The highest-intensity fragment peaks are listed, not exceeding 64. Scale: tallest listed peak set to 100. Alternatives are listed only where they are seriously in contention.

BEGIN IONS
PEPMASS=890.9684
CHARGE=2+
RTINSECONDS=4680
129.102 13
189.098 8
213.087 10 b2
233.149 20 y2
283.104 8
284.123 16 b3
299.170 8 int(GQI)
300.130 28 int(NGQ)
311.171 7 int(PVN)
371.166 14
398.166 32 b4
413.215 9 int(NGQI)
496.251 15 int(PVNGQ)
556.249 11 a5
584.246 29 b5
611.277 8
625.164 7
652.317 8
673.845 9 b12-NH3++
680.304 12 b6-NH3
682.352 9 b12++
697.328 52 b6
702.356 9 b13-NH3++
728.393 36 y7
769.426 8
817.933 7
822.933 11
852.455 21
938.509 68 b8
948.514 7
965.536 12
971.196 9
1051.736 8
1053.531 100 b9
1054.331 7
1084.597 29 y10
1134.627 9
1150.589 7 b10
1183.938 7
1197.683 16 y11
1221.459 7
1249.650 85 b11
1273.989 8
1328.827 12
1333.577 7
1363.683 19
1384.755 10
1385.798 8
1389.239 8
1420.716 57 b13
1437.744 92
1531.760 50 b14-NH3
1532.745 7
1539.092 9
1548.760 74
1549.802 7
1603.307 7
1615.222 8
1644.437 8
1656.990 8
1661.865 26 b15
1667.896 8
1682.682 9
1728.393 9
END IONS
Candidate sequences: {"DPANWLKIDPVNGQIT": "secure, 99%"}
Modified residues: none
Molecular formula: C80H125N21O25
Error: +3.8 ppm
Share of listed intensity explained: 60%
Bonds covered: 13 of 15
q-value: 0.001
Organism: Homo sapiens
Residues whose order the peaks leave open: D1-P2, K7-I8

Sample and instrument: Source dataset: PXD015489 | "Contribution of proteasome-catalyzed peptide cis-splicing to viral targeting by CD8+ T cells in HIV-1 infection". In terms of species, the sample is from Homo sapiens. Cells lysed, HLA-I complexes immunoprecipitated with W6/32, peptides acid-eluted, RP-HPLC fractionated (odd/even pools without beta2-microglobulin), label-free LC-MS/MS on Orbitrap Fusion Lumos with de novo sequencing. Experimental condition: strain: C8166; material: T cell line cells; treatment: uninfected; extract: HLA class I-bound peptides (W6/32 immunoprecipitation). The experiment did not involve protease digestion of the sample. Acquired on Orbitrap Fusion Lumos.